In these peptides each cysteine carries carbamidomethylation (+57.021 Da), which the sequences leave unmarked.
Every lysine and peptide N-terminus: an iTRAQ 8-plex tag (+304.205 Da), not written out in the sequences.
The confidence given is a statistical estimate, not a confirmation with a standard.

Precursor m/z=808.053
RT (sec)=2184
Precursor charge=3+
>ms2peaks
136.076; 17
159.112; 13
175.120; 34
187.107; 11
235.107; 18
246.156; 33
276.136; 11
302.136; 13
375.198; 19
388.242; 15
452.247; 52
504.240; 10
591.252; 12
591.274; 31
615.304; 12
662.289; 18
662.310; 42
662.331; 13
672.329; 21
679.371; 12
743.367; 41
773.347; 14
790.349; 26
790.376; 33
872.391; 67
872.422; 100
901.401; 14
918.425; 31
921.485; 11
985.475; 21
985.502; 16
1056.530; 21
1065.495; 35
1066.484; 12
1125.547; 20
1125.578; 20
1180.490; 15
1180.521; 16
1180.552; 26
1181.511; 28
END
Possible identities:
1. M[Oxidation]YGAELASVDFQQASEEAR, 99%
Mods: oxidation on M1; Formula: C96[13C]7H160N27[15N]O37S; Share of listed intensity explained: 69%; Bond coverage: 17 of 18; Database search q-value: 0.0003; Protein: Serpin domain-containing protein (SERPINB1, A0ABI7ZJH1); Taxon: Felis catus
Marked peaks: y1 at 175.120 | y2 at 246.156 | y3 at 375.198 | y4 at 504.240 | y5 at 591.274 | y6 at 662.310 | y7 at 790.376 | y8 at 918.425 | y9 at 1065.495 | y10 at 1180.521 | b1 at 452.247 | b2 at 615.304 | b3 at 672.329 | b4 at 743.367 | b5 at 872.422 | b6 at 985.502 | b7 at 1056.530 | y7-NH3 at 773.347 | y8-NH3 at 901.401 | b4-CH4SO at 679.371 | b8-H2O at 1125.547 | internal SV-CO at 159.112 | internal SV at 187.107 | internal FQ at 276.136 | internal SVD at 302.136 | Imm-Y at 136.076

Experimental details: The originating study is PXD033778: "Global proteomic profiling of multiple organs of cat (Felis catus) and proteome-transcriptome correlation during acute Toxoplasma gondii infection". Species of origin: Felis catus. Sample conditions: time: 7 days post-infection. Enzyme used for proteolysis: trypsin. Data were collected on TripleTOF 5600.